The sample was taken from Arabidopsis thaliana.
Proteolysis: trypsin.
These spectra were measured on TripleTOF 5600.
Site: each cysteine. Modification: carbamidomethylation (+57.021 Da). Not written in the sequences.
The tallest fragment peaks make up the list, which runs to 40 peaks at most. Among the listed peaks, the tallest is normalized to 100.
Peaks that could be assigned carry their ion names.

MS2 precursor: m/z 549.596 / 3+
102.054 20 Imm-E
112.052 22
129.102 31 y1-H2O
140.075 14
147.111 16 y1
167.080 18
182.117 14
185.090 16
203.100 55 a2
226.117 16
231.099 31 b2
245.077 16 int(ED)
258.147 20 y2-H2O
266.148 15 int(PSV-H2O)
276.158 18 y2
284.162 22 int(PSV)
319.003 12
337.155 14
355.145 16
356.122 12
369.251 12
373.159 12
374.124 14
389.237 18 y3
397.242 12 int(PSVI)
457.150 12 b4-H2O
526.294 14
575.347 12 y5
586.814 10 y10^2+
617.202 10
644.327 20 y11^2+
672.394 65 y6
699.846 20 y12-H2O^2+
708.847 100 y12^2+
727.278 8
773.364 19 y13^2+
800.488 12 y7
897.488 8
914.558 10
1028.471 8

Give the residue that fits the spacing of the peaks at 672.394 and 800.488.
A difference of 128.094 is observed; it matches lysine (K), residue mass 128.095.

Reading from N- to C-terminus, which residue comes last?
Lysine, i.e. K.

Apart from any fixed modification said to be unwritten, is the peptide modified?
Negative.

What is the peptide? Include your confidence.
TEEDEENKPSVIEK
Probability correct: 99%

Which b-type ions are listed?
b2.

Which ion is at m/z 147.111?
The peak at m/z 147.111 is y1: the last residue (K), charge 1+.

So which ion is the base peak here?
The peak at m/z 708.847 is assigned to y12^2+, which represents the last 12 residues (EDEENKPSVIEK), charge 2+.